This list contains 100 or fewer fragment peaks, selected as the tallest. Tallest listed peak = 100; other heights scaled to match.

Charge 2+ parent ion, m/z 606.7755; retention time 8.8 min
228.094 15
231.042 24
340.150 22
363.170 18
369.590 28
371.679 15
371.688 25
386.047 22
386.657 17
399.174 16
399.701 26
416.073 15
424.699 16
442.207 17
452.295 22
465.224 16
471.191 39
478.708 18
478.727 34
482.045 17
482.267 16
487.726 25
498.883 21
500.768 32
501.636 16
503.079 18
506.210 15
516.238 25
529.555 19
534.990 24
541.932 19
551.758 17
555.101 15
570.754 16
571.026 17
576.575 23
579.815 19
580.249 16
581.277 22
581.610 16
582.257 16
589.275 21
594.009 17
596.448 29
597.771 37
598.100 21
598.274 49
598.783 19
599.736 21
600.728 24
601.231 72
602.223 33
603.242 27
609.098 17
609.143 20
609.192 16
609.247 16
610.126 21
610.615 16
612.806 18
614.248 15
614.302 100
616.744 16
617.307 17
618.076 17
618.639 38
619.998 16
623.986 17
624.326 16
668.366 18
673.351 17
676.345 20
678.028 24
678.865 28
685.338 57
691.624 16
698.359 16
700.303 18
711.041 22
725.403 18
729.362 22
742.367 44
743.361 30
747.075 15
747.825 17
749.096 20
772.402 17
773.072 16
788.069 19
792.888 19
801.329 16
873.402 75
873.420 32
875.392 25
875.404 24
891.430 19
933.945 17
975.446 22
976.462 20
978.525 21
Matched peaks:
ion	m/z
y3 +TGY	340.150
y4 +M	471.191
b6	614.302
b7 +A	685.338
b8 +G	742.367
b8^2	371.679
b9 +M	873.402
b10^2 +T	487.726
b11^2 +G	516.238
b8-17^2	363.170
b10-18^2	478.727
precursor-18^2	597.771
precursor-18^2+i	598.274
Peptide matches:
1) NRGASQAGMTGY, 0.98
Modifications: none
Error: +0.9 ppm
Precursor neutral mass: 1211.536 Da
Residues the ladder does not order: N1-Q6

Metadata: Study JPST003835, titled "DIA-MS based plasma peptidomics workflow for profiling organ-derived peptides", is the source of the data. In terms of species, the sample is from Mus musculus. Recorded for this sample: material: kidney; extract: endogenous peptide extract. Digestion enzyme: none used. The mass spectrometer used for acquisition was timsTOF HT.